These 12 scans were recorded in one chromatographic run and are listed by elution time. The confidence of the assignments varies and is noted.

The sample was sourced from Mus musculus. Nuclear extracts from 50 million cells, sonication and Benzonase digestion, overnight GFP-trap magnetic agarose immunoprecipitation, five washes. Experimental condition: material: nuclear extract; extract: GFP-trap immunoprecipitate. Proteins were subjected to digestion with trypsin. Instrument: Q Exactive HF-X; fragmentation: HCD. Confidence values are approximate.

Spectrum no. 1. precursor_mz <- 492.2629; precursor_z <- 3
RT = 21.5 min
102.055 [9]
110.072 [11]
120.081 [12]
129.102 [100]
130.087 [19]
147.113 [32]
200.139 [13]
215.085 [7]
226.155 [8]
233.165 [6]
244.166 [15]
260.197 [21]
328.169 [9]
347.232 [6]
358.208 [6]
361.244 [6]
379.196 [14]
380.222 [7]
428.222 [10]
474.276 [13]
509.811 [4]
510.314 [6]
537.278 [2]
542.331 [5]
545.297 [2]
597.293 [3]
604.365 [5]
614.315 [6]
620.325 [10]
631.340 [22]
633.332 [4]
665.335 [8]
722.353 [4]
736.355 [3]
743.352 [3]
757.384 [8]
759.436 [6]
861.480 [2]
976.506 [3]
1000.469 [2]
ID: KQELDEQEKSLK (99%)
Modified residues: none; Theoretical neutral mass: 1473.7675 Da; Explained intensity: 55%; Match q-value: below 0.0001; Protein's organism: Mus musculus; Precursor neutral mass: 1473.767 Da; Residues whose order the peaks leave open: K1-E3
Fragment annotation: 147.113 is y1, 260.197 is y2, 347.232 is y3, 604.365 is y5, 861.480 is y7, 976.506 is y8, 545.297 is y9++, 614.315 is b5, 743.352 is b6, 1000.469 is b8, 129.102 is y1-H2O, 130.087 is y1-NH3, 665.335 is y11-NH3++, 120.081 is b2-H2O++, 597.293 is b5-NH3, 358.208 is a3, 102.055 is E immonium

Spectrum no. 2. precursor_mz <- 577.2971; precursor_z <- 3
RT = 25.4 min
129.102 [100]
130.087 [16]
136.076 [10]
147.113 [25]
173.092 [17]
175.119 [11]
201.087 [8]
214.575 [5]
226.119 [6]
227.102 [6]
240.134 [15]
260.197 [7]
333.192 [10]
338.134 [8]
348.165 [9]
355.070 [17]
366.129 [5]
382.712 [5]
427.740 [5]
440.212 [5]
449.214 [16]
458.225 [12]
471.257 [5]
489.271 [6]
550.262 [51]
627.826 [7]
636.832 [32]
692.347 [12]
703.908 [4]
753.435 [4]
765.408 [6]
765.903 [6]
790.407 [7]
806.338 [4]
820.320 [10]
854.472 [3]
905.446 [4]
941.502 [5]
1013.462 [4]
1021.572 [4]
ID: AEKEPEGTSHEFKIK (90%)
Modified residues: none; Theoretical neutral mass: 1728.8683 Da; Explained intensity: 52%; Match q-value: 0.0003; Protein's organism: Mus musculus; Precursor neutral mass: 1728.869 Da; Residues whose order the peaks leave open: A1-E2, K3-E4, P5-K13
Fragment annotation: 147.113 is y1, 260.197 is y2, 636.832 is y11++, 765.408 is y13++, 201.087 is b2, 458.225 is b4, 129.102 is y1-H2O, 130.087 is y1-NH3, 627.826 is y11-H2O++, 692.347 is y12-H2O++, 440.212 is b4-H2O, 173.092 is a2, 765.903 is y13++ 13C

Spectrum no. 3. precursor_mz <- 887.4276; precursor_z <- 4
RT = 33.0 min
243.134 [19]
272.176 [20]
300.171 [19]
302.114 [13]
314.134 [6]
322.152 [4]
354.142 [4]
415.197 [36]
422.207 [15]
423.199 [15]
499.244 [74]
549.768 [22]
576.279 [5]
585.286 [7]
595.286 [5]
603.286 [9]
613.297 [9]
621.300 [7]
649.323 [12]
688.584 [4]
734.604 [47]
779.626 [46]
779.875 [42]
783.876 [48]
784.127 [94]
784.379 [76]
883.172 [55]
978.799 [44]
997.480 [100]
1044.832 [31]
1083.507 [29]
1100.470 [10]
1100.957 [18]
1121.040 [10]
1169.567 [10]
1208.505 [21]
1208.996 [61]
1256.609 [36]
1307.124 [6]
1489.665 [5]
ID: IWDPTPSHTPAGAATPGRGDTPGHATPGHGGATSSAR (90%)
Modified residues: none; Theoretical neutral mass: 3545.6785 Da; Explained intensity: 71%; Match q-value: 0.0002; Protein's organism: Mus musculus; Precursor neutral mass: 3545.681 Da; Residues whose order the peaks leave open: I1-W2, P4-T5, P6-H8, P10-G23, P27-G28, H29-G30, G31-R37
Fragment annotation: 649.323 is y7, 422.207 is y9++, 997.480 is y11, 499.244 is y11++, 549.768 is y12++, 1169.567 is y13, 585.286 is y13++, 1256.609 is y28++, 1307.124 is y29++, 978.799 is y32+++, 1044.832 is y34+++, 783.876 is y34++++, 300.171 is b2, 415.197 is b3, 613.297 is b5, 1121.040 is b23++, 576.279 is y13-H2O++, 595.286 is b5-H2O, 272.176 is a2, 883.172 is p-NH3++++, 302.114 is int. WD, 314.134 is int. DPT, 322.152 is int. PSH, 423.199 is int. TPSH, 621.300 is int. PTPSHT, 784.127 is y34++++ 13C, 784.379 is y34++++ 13C2

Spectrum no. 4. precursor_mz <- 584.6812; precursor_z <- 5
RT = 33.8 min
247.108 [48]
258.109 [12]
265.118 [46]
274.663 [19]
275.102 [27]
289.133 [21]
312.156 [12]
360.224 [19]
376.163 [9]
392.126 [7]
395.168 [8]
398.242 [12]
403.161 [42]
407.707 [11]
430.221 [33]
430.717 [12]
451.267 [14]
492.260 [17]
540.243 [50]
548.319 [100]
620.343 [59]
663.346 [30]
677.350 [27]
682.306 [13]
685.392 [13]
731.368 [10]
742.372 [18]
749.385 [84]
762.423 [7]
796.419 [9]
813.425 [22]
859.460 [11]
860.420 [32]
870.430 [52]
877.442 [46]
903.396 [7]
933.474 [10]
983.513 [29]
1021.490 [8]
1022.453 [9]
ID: ETHHSNTQSPEVSHPHPASPVDPYLR (60%)
Precursor neutral mass: 2918.370 Da
Fragment annotation: 451.267 is y3, 548.319 is y4, 274.663 is y4++, 663.346 is y5, 859.460 is y7, 903.396 is b16++, 395.168 is b7-H2O++, 1022.453 is b19-NH3++, 312.156 is int. PVD
Likely also present: SVLGADTQPGPK, 2+, precursor 585.31. Ions: 398.242 is y4, 742.372 is y7, 870.430 is y9, 983.513 is y10

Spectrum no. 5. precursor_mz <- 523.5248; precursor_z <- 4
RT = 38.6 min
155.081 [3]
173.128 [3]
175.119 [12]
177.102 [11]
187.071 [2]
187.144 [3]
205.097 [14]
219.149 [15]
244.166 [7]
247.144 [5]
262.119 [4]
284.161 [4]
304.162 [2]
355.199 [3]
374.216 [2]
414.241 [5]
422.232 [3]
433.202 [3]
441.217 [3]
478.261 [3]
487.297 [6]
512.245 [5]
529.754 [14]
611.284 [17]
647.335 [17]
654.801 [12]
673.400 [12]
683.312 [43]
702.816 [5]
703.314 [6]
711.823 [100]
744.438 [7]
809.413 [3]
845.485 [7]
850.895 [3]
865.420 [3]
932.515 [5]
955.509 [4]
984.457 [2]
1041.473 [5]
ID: VFVQGYEKGQPDEELKPK (60%)
Precursor neutral mass: 2090.070 Da
Fragment annotation: 244.166 is y2, 955.509 is y8, 478.261 is y8++, 809.413 is y14++, 247.144 is b2, 219.149 is a2
Likely also present: LSTASVIQAR, 2+, precursor 523.30. Ions: 175.119 is y1, 374.216 is y3, 487.297 is y4, 673.400 is y6, 744.438 is y7, 845.485 is y8, 932.515 is y9

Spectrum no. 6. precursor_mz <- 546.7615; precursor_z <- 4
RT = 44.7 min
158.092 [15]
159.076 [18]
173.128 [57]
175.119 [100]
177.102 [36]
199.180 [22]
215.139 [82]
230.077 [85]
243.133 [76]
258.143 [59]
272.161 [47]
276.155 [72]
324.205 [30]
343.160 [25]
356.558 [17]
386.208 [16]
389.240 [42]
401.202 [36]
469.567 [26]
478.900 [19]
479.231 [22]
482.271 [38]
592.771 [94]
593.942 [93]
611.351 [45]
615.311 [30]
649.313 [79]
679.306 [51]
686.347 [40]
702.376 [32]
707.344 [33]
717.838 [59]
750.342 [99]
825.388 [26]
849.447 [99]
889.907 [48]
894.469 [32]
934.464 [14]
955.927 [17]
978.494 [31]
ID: [Gln->pyro-Glu]-QEELRRMEELHSQEMQK (90%)
Modified residues: cyclisation to pyroglutamate on the N-terminus; Theoretical neutral mass: 2183.0099 Da; Explained intensity: 27%; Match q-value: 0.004; Protein's organism: Mus musculus; Precursor neutral mass: 2183.017 Da; Residues whose order the peaks leave open: Q1-E9, S12-Q13, M15-K17
Fragment annotation: 750.342 is y6, 592.771 is b9++, 649.313 is b10++, 717.838 is b11++, 478.900 is b11+++, 825.388 is b13++, 889.907 is b14++, 258.143 is y2-NH3, 479.231 is b11+++ 13C

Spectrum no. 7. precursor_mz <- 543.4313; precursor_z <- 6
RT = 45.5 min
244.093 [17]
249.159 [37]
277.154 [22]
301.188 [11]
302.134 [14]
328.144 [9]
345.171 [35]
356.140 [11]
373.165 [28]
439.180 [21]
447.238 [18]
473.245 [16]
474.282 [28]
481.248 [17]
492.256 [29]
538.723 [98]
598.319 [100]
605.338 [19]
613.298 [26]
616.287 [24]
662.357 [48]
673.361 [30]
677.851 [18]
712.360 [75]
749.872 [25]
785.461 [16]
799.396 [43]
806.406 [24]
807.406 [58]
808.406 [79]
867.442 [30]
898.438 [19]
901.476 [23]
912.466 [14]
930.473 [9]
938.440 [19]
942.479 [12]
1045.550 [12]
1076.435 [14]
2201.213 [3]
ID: SSGRYHSADDILDAGLDQQQRPQYIHER (60%)
Precursor neutral mass: 3254.544 Da
Fragment annotation: 942.479 is y7, 677.851 is y10++, 799.396 is y12++, 1076.435 is b10, 538.723 is b10++

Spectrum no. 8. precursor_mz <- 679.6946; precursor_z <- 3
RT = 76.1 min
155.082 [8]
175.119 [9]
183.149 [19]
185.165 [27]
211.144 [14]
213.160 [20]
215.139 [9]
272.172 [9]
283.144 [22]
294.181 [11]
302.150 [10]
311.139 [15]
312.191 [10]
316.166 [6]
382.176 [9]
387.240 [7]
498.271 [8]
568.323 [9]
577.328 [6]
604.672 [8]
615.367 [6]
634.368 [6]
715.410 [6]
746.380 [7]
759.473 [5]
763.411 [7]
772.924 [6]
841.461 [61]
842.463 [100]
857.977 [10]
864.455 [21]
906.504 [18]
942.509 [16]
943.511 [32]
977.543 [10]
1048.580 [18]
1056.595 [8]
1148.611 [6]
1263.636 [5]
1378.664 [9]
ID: IVVSFLDDGSNMTELIRK (90%)
Modified residues: none; Theoretical neutral mass: 2036.0612 Da; Explained intensity: 13%; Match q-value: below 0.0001; Protein's organism: Mus musculus; Precursor neutral mass: 2036.062 Da; Residues whose order the peaks leave open: I1-V2, V3-F5, G9-M12, T13-K18
Fragment annotation: 759.473 is y6, 1148.611 is y10, 1263.636 is y11, 1378.664 is y12, 746.380 is y13++, 213.160 is b2, 185.165 is a2

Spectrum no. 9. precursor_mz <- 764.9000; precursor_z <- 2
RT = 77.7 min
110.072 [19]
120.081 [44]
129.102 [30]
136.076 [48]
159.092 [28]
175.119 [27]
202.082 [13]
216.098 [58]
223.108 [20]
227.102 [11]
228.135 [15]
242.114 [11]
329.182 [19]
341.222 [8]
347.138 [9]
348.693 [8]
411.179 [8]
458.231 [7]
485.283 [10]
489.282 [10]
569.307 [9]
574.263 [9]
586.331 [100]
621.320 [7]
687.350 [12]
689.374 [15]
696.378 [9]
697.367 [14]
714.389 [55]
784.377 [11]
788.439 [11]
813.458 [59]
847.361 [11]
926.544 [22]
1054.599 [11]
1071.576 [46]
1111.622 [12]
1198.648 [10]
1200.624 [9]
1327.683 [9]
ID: TNIEPWVCANIIR (99%)
Modified residues: none; Theoretical neutral mass: 1527.7868 Da; Explained intensity: 33%; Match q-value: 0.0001; Protein's organism: Mus musculus; Precursor neutral mass: 1527.785 Da; Residues whose order the peaks leave open: P5-W6, C8-I12
Fragment annotation: 175.119 is y1, 689.374 is y6, 788.439 is y7, 1071.576 is y9, 1200.624 is y10, 714.389 is y12++, 216.098 is b2, 329.182 is b3, 458.231 is b4, 159.092 is W immonium

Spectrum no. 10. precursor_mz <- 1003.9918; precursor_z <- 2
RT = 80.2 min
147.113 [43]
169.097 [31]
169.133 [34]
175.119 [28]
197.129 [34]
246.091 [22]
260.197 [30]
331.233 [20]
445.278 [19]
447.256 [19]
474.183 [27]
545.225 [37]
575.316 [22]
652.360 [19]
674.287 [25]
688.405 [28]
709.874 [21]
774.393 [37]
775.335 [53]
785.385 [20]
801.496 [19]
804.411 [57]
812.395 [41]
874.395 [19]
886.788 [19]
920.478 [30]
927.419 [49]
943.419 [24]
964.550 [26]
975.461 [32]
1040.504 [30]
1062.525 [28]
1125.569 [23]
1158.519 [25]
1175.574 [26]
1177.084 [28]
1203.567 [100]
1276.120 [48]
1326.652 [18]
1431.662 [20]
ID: YRYTLDDLYPMMNALK (99%)
Modified residues: none; Theoretical neutral mass: 2005.9642 Da; Explained intensity: 42%; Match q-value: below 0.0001; Protein's organism: Mus musculus; Precursor neutral mass: 2005.969 Da; Residues whose order the peaks leave open: Y1-D6, P10-M11
Fragment annotation: 147.113 is y1, 260.197 is y2, 331.233 is y3, 445.278 is y4, 804.411 is y7, 812.395 is b6, 927.419 is b7, 1040.504 is b8, 1203.567 is b9, 1431.662 is b11, 874.395 is b14++, 1175.574 is a9, 474.183 is int. PMMN, 545.225 is int. PMMNA

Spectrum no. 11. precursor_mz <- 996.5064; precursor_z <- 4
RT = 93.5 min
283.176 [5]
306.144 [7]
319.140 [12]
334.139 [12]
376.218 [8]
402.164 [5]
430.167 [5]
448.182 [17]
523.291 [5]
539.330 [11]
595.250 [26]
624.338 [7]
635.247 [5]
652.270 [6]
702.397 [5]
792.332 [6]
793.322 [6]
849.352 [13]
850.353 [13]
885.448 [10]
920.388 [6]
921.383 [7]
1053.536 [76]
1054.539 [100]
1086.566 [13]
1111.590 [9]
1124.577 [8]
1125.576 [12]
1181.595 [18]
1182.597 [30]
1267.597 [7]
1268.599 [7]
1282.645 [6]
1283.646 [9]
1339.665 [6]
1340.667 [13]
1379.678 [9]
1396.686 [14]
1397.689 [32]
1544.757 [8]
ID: YLLSHGANIAAVNSDGDLPLDLAESDAMEGLLKAEITR (60%)
Precursor neutral mass: 3981.996 Da
Fragment annotation: 1086.566 is y20++, 1111.590 is b11, 1125.576 is b22++

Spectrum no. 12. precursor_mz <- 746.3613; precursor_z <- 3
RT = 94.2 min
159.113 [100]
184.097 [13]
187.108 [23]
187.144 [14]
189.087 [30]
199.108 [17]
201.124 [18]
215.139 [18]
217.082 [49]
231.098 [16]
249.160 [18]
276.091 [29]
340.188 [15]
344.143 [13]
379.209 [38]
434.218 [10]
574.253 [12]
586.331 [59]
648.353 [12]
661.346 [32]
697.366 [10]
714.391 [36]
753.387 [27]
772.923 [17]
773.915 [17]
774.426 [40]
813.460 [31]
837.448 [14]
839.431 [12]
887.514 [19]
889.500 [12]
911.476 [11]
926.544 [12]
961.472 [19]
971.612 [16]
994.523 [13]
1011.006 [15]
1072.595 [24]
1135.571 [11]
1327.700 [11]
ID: SEVDEMAVQLDDVFRQLDK (90%)
Modified residues: none; Theoretical neutral mass: 2236.0682 Da; Explained intensity: 19%; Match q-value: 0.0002; Protein's organism: Mus musculus; Precursor neutral mass: 2236.062 Da; Residues whose order the peaks leave open: S1-E2, D4-E5, A7-L10, D11-K19
Fragment annotation: 1135.571 is y9, 773.915 is y13++, 839.431 is y14++, 961.472 is y16++, 1011.006 is y17++, 217.082 is b2, 887.514 is y7-H2O, 189.087 is a2